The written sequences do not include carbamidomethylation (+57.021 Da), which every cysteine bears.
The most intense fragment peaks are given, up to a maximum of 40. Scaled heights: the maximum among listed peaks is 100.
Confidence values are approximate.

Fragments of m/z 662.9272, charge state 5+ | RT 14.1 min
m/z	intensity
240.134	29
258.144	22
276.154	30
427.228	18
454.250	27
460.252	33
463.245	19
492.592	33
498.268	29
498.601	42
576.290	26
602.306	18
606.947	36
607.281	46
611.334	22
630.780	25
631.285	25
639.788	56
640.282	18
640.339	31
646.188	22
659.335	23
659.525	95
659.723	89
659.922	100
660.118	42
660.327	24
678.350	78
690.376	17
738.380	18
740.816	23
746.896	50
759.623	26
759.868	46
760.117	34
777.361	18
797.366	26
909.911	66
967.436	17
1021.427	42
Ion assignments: 276.15 (y2), 777.36 (y6), 1021.43 (y8), 639.79 (y10^2), 740.82 (y12^2), 797.37 (y13^2), 909.91 (y15^2), 606.95 (y15^3), 463.25 (b7^2), 576.29 (b9^2), 640.34 (b10^2), 427.23 (b10^3), 460.25 (b11^3), 746.90 (b12^2), 498.27 (b12^3), 678.35 (b17^3), 258.14 (y2-H2O), 630.78 (y10-H2O^2), 738.38 (b12-NH3^2), 659.53 (precursor-NH3^5), 498.60 (b12^3+i), 607.28 (y15^3+i), 631.29 (y10-H2O^2+i), 659.72 (precursor-NH3^5+i), 659.92 (precursor-NH3^5+2i), 660.12 (precursor-NH3^5+3i)
Best candidate: RRPEEKEPEKVNPQISDEKDEDEKEEK
Chance of being right: 0.90
Molecular formula: C137H224N40O55
Monoisotopic mass: 3309.5961 Da
Precursor error: +1.1 ppm
Explained intensity: 75%
Cleavages seen: 11 of 26
Protein: DNA (cytosine-5)-methyltransferase 1 (DNMT1, P26358)
Location: 297-323
Taxon: Homo sapiens
Observed mass: 3309.600 Da

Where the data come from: The sample was sourced from Homo sapiens. The sample: strain: LoVo. Protease: trypsin. Fragmentation | HCD.